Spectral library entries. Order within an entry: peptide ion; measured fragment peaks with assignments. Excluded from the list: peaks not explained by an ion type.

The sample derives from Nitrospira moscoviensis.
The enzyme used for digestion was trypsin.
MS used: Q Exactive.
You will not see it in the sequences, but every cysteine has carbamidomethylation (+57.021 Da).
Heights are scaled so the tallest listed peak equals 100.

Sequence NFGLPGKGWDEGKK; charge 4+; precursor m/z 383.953
productMz: 120.081 | RelativeIntensity: 95 | label: imm. F
productMz: 129.103 | RelativeIntensity: 100 | label: y1-H2O+
productMz: 130.087 | RelativeIntensity: 25 | label: y1-NH3+
productMz: 147.113 | RelativeIntensity: 30 | label: y1+
productMz: 159.092 | RelativeIntensity: 32 | label: imm. W
productMz: 222.134 | RelativeIntensity: 7 | label: y4-H2O++
productMz: 234.124 | RelativeIntensity: 22 | label: a2+
productMz: 262.118 | RelativeIntensity: 7 | label: b2+
productMz: 332.230 | RelativeIntensity: 11 | label: y3+
productMz: 367.860 | RelativeIntensity: 7 | label: y10+++
productMz: 461.271 | RelativeIntensity: 11 | label: y4+
productMz: 502.761 | RelativeIntensity: 7 | label: y9++
productMz: 551.284 | RelativeIntensity: 9 | label: y10++
productMz: 576.300 | RelativeIntensity: 9 | label: y5+
productMz: 819.392 | RelativeIntensity: 11 | label: y7+
Assignment confidence: 0.99

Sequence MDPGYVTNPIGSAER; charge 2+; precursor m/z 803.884
productMz: 127.086 | RelativeIntensity: 8 | label: int PG-CO
productMz: 136.076 | RelativeIntensity: 43 | label: imm. Y
productMz: 155.082 | RelativeIntensity: 54 | label: int PG
productMz: 173.092 | RelativeIntensity: 5 | label: int AE-CO
productMz: 175.120 | RelativeIntensity: 32 | label: y1+
productMz: 183.077 | RelativeIntensity: 5 | label: int AE-H2O
productMz: 201.087 | RelativeIntensity: 8 | label: int AE
productMz: 201.124 | RelativeIntensity: 5 | label: int VT
productMz: 219.080 | RelativeIntensity: 5 | label: a2+
productMz: 235.145 | RelativeIntensity: 7 | label: int YV-CO
productMz: 247.075 | RelativeIntensity: 8 | label: b2+
productMz: 263.139 | RelativeIntensity: 6 | label: int YV
productMz: 270.109 | RelativeIntensity: 14 | label: int DPG
productMz: 318.146 | RelativeIntensity: 81 | label: int PGY
productMz: 401.149 | RelativeIntensity: 5 | label: b4+
productMz: 417.216 | RelativeIntensity: 18 | label: int PGYV
productMz: 462.232 | RelativeIntensity: 5 | label: y4+
productMz: 519.254 | RelativeIntensity: 18 | label: y5+
productMz: 564.215 | RelativeIntensity: 12 | label: b5+
productMz: 632.320 | RelativeIntensity: 7 | label: y12++
productMz: 680.855 | RelativeIntensity: 6 | label: y13++
productMz: 712.370 | RelativeIntensity: 10 | label: y7-NH3+
productMz: 729.391 | RelativeIntensity: 100 | label: y7+
productMz: 843.435 | RelativeIntensity: 35 | label: y8+
productMz: 944.484 | RelativeIntensity: 81 | label: y9+
productMz: 1043.551 | RelativeIntensity: 43 | label: y10+
productMz: 1206.608 | RelativeIntensity: 11 | label: y11+
productMz: 1263.634 | RelativeIntensity: 13 | label: y12+
productMz: 1360.694 | RelativeIntensity: 9 | label: y13+
Assignment confidence: 0.99